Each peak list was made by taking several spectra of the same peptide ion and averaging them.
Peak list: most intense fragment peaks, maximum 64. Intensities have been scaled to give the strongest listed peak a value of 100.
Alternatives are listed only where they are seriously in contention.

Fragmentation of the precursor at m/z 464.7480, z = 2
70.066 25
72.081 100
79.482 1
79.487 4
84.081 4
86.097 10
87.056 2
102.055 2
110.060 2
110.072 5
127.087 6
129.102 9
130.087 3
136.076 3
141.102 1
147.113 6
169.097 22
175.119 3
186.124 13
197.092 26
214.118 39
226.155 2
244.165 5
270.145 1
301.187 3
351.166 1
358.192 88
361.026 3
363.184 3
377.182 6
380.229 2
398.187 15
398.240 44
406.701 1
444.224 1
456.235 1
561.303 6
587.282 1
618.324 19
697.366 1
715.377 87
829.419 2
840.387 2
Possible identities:
1. VNPGYPGPK: 99%
Modified residues: none
Monoisotopic mass: 927.4814 Da
Intensity explained: 84%
Protein's organism: Escherichia coli
Order not shown by the fragments: none
Marked peaks: 70.066 (imm P), 72.081 (imm V), 84.081 (imm K-17), 87.056 (imm N), 129.102 (y1-18), 130.087 (y1-17), 136.076 (imm Y), 147.113 (y1), 186.124 (a2), 197.092 (b2-17), 214.118 (b2), 226.155 (y2-18), 244.165 (y2), 301.187 (y3), 351.166 (b4-17), 358.192 (y7^2), 380.229 (y4-18), 398.240 (y4), 406.701 (y8-17^2), 456.235 (prec-17^2), 561.303 (y5), 618.324 (y6), 715.377 (y7), 829.419 (y8)

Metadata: Sample source (organism): Escherichia coli. The method of fragmentation was HCD.